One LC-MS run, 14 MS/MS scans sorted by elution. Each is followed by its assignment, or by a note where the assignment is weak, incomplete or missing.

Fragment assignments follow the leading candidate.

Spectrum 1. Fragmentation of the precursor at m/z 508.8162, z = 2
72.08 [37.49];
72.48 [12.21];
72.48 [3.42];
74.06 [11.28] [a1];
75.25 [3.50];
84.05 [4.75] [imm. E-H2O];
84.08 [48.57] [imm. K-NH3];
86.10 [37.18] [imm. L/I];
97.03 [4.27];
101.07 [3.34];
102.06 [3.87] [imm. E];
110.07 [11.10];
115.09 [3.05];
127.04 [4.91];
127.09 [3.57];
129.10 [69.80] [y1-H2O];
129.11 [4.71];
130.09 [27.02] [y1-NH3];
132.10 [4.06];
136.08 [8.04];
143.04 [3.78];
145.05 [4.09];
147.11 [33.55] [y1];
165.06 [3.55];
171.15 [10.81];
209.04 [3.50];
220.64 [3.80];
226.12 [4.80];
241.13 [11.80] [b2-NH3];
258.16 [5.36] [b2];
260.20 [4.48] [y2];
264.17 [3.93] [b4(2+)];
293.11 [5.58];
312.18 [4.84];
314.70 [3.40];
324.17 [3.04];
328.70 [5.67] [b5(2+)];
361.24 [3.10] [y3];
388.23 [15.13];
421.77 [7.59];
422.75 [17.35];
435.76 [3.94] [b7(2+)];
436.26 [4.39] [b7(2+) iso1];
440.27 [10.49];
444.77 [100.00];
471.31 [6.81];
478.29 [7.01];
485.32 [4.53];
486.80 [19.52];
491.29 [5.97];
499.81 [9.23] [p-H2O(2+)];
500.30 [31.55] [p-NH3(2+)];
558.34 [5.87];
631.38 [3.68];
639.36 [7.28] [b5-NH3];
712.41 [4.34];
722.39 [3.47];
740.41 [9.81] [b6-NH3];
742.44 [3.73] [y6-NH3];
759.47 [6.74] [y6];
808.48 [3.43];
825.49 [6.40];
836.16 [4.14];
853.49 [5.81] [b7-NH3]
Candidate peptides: {"TRLRETLK": "likely"}

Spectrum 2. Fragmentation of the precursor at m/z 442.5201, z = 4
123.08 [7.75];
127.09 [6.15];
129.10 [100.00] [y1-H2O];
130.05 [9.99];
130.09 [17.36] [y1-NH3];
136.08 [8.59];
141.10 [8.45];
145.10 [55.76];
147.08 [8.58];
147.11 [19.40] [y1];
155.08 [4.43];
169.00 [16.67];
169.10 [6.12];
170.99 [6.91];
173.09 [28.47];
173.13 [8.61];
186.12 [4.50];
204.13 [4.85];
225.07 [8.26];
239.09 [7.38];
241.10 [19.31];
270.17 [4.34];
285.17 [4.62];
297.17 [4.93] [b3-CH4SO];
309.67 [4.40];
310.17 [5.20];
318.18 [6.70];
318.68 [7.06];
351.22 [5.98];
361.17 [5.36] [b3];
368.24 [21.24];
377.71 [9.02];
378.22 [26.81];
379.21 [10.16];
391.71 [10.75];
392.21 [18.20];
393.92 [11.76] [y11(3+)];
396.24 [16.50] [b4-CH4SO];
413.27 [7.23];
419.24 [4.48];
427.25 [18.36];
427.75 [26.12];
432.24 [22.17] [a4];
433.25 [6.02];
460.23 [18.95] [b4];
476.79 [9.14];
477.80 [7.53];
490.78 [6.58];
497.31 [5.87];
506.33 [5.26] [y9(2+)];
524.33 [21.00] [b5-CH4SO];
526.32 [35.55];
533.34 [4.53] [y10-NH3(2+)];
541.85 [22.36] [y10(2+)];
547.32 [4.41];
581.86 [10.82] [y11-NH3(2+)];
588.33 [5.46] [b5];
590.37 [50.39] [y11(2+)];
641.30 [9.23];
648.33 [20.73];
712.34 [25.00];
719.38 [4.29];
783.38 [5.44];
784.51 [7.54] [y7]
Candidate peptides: {"M[Oxidation]RGVKPAARPLTRVAK": "very likely"}
PTMs: oxidation on M1; Formula: C76H139N27O19S; Theoretical neutral mass: 1766.0461 Da; Mass error: +2.9 ppm; Cleavages seen: 7 of 15

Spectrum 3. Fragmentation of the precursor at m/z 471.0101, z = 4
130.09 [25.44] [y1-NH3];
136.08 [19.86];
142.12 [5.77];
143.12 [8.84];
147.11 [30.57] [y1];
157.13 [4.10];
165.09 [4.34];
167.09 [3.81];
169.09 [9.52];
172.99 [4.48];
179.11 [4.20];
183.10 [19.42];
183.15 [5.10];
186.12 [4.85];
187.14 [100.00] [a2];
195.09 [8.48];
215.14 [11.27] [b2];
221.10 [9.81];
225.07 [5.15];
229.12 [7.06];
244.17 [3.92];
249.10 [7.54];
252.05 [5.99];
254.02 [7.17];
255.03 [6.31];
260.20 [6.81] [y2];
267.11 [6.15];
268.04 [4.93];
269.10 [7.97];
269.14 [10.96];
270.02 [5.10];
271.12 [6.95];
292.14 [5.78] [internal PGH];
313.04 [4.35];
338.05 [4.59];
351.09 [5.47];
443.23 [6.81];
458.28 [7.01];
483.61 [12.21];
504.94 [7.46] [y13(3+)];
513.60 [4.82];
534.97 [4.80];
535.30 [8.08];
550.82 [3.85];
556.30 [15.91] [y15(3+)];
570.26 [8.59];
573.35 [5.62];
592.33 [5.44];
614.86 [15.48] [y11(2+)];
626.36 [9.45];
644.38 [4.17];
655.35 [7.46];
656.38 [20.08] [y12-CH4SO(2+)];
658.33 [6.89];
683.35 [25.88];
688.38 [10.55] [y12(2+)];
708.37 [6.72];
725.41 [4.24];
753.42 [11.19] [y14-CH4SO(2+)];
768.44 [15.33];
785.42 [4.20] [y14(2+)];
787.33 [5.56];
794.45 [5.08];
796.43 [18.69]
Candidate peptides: {"TLPGHM[Oxidation]GAERVTAQRLK": "very likely"}
PTMs: oxidation on M6; Formula: C79H137N27O24S; Theoretical neutral mass: 1880.0050 Da; Mass error: +3.3 ppm; Cleavages seen: 7 of 16

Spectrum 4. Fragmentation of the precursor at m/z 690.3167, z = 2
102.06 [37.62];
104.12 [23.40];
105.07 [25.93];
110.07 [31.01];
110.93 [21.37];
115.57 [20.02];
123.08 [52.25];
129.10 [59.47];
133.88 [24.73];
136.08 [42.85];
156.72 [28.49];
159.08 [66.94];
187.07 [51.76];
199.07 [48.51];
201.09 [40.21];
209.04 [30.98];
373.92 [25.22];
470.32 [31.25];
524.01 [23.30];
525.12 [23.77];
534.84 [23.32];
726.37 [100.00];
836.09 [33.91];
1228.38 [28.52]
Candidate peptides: no reliable match

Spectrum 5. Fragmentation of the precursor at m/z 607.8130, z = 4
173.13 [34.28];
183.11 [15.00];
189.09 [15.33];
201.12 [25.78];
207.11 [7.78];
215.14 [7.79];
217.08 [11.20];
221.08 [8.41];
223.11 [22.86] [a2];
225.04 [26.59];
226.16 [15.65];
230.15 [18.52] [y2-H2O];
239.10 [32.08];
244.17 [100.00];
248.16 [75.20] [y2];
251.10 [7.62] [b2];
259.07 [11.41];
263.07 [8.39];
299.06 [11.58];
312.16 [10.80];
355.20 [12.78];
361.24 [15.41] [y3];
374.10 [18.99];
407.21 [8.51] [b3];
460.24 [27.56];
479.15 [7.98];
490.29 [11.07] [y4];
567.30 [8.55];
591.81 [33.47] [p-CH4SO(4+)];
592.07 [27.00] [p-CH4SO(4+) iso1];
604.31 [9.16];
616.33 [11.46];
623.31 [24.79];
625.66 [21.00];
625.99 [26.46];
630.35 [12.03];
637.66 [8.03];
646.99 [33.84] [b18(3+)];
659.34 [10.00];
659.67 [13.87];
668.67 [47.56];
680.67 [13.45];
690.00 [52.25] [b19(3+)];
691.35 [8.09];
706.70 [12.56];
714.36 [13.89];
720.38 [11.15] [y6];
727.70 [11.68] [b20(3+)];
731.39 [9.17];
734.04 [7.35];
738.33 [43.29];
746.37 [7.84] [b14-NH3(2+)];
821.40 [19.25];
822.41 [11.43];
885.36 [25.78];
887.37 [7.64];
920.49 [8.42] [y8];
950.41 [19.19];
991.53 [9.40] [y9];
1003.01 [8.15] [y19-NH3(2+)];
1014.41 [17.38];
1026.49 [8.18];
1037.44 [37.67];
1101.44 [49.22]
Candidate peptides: {"SYRPTSAGRRGM[Oxidation]TAVTTEELTK": "very likely"}
PTMs: oxidation on M12; Formula: C100H170N32O36S; Theoretical neutral mass: 2427.2176 Da; Mass error: +2.2 ppm; Cleavages seen: 8 of 21

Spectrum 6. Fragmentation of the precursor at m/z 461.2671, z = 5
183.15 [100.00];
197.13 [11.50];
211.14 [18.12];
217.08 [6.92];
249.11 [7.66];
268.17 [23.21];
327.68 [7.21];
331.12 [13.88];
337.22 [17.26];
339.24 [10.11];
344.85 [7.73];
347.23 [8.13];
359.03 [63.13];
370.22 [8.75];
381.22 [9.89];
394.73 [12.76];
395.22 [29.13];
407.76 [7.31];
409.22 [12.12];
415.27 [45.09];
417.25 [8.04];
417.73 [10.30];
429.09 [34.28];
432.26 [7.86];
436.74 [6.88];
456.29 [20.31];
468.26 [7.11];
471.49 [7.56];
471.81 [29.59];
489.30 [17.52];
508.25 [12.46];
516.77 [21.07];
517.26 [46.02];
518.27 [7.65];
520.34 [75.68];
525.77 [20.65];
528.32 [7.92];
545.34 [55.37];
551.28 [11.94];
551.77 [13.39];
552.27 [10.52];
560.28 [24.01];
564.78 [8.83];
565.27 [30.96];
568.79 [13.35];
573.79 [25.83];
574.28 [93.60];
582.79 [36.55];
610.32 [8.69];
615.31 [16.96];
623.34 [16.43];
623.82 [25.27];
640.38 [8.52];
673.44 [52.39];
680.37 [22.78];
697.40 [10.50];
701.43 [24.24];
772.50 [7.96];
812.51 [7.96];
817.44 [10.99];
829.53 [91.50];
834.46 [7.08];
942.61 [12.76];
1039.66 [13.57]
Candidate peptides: unknown

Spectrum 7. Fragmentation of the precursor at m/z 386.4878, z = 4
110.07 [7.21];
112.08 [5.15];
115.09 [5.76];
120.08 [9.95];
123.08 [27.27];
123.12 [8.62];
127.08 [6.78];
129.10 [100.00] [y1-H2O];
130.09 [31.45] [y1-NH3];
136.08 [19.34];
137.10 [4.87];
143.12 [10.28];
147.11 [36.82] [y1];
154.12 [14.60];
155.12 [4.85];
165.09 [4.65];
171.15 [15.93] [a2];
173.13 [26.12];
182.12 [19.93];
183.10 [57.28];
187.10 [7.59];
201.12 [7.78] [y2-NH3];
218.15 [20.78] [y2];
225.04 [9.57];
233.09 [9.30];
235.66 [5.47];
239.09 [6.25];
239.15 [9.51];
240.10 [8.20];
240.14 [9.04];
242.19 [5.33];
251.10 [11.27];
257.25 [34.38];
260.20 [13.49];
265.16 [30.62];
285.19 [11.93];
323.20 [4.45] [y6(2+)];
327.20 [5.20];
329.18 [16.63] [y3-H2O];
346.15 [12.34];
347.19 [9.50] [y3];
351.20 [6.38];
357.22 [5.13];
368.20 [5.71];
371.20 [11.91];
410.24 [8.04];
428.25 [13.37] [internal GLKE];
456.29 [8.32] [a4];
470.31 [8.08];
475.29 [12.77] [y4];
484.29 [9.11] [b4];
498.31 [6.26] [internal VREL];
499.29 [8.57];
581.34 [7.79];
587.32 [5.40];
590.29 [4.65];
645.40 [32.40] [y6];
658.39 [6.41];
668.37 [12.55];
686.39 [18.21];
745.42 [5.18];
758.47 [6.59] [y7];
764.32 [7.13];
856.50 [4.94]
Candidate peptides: {"VVRELTSLGLKEAK": "near certain"}
PTMs: none; Formula: C68H123N19O21; Theoretical neutral mass: 1541.9141 Da; Mass error: +5.2 ppm; Cleavages seen: 7 of 13

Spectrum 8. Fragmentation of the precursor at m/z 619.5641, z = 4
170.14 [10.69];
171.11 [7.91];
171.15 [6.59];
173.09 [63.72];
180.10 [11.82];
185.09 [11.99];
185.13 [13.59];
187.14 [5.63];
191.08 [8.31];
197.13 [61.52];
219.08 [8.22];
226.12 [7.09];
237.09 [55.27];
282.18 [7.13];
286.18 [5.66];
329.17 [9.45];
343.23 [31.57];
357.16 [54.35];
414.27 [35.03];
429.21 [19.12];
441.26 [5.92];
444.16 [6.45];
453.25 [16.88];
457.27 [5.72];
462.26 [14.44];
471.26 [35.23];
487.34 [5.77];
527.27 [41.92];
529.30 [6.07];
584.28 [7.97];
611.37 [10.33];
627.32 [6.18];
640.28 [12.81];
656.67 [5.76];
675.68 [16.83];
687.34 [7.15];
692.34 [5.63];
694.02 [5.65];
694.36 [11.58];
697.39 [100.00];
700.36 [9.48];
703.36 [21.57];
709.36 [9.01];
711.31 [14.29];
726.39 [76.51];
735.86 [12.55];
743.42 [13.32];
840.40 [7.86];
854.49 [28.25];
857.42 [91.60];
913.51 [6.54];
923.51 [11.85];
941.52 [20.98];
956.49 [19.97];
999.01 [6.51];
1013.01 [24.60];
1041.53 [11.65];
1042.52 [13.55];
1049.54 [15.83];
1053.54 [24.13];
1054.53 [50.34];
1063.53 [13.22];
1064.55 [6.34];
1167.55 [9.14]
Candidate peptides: unknown

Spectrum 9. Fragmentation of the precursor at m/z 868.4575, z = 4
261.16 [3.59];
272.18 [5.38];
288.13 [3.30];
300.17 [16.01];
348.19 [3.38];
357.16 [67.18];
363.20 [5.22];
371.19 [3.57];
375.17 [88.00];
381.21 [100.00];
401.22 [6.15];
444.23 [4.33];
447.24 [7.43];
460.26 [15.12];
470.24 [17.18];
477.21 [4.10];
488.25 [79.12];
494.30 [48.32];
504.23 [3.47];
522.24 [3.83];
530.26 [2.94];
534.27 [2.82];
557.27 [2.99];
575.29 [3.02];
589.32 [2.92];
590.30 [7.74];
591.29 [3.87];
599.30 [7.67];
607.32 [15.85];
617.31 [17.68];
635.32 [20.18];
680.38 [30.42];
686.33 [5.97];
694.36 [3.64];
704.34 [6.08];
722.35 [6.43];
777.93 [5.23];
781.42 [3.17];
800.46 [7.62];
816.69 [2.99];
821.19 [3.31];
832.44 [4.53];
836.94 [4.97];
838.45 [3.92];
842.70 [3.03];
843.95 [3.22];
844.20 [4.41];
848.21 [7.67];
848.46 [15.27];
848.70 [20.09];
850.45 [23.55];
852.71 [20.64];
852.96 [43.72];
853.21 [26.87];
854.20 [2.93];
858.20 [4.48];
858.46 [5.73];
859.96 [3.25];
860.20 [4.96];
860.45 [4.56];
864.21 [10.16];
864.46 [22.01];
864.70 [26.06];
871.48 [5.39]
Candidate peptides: no peptide assigned

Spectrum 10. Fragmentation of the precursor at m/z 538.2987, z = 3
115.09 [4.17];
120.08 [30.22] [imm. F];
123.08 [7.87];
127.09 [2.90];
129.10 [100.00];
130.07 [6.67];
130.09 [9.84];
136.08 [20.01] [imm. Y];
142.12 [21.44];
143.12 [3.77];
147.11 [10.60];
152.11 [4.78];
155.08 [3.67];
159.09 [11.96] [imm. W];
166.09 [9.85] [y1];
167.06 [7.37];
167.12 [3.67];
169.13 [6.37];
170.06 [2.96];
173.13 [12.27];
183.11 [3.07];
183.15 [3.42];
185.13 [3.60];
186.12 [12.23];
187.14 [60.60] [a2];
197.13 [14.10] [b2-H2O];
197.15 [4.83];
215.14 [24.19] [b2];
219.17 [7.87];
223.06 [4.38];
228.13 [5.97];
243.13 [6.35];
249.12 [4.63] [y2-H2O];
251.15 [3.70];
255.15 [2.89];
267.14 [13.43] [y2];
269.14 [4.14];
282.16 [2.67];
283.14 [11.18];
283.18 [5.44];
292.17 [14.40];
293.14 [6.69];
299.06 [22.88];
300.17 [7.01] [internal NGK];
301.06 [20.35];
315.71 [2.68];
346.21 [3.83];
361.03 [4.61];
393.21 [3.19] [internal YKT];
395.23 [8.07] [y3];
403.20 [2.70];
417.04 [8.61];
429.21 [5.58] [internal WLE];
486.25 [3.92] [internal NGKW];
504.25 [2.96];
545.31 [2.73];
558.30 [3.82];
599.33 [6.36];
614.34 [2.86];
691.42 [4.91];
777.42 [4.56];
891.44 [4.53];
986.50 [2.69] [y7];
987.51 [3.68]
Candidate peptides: {"ITLNGKWLEYKTF": "very likely"}
PTMs: none; Formula: C78H117N17O20; Theoretical neutral mass: 1611.8661 Da; Mass error: +5.1 ppm; Cleavages seen: 5 of 12

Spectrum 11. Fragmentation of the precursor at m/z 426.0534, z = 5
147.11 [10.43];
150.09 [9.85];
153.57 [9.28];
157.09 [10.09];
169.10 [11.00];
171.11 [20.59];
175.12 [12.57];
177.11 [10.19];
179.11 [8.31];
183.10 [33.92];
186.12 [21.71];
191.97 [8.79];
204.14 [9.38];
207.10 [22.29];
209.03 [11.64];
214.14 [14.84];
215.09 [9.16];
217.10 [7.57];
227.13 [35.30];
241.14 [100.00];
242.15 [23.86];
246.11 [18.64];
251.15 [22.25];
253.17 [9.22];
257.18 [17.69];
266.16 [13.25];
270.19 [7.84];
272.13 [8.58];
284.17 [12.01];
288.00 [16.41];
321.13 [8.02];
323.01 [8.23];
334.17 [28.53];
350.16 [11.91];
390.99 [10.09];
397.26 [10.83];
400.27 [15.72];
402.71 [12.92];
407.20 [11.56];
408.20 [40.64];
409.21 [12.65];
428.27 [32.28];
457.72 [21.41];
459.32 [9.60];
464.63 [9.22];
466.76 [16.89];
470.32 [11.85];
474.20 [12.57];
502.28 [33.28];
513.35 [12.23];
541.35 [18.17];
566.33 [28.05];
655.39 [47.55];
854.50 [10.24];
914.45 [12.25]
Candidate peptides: no peptide assigned

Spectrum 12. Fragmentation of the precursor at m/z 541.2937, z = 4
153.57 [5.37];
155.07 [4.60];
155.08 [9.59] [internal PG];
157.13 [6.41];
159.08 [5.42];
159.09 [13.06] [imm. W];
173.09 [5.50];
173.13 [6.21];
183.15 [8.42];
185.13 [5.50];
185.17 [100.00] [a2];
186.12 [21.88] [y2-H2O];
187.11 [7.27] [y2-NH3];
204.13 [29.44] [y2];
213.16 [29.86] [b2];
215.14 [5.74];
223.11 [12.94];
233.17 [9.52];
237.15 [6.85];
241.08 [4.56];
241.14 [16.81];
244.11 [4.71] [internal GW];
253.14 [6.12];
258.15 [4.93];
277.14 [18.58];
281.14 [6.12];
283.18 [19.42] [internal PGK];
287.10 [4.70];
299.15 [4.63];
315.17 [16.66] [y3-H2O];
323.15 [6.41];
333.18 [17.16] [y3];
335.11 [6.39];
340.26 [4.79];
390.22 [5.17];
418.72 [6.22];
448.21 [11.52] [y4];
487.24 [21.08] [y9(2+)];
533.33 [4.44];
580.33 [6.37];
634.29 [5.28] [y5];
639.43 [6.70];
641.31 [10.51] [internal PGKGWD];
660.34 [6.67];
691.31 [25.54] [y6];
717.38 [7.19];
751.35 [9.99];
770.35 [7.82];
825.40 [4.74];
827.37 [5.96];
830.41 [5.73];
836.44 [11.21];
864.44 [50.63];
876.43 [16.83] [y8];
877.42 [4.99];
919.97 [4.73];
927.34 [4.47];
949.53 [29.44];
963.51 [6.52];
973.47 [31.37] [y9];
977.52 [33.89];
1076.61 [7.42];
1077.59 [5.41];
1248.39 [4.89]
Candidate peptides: {"LVLFERNFGLPGKGWDEGK": "near certain"}
PTMs: none; Formula: C101H152N26O27; Theoretical neutral mass: 2161.1320 Da; Mass error: +6.3 ppm; Cleavages seen: 8 of 18

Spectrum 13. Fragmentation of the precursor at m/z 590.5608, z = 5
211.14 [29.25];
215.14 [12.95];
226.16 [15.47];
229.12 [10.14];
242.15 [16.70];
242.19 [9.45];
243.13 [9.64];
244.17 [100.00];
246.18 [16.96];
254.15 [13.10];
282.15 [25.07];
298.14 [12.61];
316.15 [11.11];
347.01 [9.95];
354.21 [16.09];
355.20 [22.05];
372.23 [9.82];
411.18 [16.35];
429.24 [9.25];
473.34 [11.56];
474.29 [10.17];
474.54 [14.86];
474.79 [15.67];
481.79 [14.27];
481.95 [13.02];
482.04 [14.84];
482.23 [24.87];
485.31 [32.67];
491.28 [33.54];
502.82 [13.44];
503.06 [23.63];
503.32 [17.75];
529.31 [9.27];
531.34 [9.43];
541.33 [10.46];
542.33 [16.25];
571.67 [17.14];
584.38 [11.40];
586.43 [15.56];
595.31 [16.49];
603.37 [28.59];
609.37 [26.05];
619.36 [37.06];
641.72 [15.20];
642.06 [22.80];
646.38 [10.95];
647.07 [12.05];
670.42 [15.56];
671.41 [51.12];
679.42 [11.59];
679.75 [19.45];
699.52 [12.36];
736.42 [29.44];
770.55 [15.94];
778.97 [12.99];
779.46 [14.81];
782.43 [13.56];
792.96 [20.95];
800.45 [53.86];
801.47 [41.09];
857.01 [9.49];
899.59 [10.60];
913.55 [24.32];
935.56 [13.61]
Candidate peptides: unknown

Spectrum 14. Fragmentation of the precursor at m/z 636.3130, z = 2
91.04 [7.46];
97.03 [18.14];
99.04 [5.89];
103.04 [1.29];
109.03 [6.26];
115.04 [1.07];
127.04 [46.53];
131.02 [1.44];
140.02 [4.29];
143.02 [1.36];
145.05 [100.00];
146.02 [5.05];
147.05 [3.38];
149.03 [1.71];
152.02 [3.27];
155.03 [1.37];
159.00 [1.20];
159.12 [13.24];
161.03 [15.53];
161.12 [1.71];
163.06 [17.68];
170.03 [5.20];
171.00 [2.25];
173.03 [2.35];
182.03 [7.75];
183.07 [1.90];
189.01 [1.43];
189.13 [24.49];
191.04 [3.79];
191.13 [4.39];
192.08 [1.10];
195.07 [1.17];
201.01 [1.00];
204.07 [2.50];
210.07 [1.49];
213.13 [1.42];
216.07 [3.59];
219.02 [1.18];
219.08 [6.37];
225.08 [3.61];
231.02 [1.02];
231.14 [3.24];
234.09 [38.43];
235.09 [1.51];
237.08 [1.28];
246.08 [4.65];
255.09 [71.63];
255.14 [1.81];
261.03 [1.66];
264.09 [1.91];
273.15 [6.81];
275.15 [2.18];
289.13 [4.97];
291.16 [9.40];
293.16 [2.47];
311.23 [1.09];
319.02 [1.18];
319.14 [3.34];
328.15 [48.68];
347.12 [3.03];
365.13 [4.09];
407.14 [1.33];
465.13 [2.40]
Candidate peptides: no peptide assigned

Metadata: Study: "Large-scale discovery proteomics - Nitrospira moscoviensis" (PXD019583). The biological source of the sample is Nitrospira moscoviensis. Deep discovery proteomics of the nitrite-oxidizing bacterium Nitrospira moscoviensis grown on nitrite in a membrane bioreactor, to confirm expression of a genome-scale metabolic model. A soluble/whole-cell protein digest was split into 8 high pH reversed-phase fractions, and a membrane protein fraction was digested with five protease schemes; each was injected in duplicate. Experimental condition: strain: M-1; genome: NZ_CP011801.1; material: cells; medium: NOB mineral salts medium with nitrite; setting: membrane bioreactor, steady state; extract: membrane protein fraction (DDM solubilised). The digesting enzyme was trypsin. For these measurements the instrument was Q Exactive.